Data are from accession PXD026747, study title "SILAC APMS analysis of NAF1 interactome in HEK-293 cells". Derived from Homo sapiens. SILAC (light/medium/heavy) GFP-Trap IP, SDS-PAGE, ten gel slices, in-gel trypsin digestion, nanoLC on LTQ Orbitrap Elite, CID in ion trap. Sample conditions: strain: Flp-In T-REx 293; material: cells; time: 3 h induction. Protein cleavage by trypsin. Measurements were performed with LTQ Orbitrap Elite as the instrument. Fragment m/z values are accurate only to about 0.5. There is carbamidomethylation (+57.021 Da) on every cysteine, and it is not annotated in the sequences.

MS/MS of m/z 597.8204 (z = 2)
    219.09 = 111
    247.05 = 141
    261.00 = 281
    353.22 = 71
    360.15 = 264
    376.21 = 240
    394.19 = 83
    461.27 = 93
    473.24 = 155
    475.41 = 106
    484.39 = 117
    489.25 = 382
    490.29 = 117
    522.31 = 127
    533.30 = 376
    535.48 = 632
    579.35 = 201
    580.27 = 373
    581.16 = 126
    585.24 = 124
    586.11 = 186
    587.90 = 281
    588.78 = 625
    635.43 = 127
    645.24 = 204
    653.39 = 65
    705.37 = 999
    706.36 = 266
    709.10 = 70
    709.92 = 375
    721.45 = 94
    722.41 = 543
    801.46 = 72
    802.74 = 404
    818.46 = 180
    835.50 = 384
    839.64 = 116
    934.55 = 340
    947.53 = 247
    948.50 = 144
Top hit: MEVISLQNEK(+4.03)
Posterior probability: 99%
PTMs: a SILAC label on K10; Share of listed intensity explained: 48%; Bond coverage: 6 of 9; Species: Homo sapiens; Neutral mass: 1193.626 Da
Ion assignments:
y3+ 394.19
y4+ 522.31
y5+ 635.43
y6+ 722.41
y7+ 835.50
y8+ 934.55
b2+ 261.00
b3+ 360.15
b4+ 473.24
b7+ 801.46
y3-H2O+ 376.21
y6-NH3+ 705.37
y7-NH3+ 818.46
p-H2O++ 588.78
y6-NH3+ M+1 706.36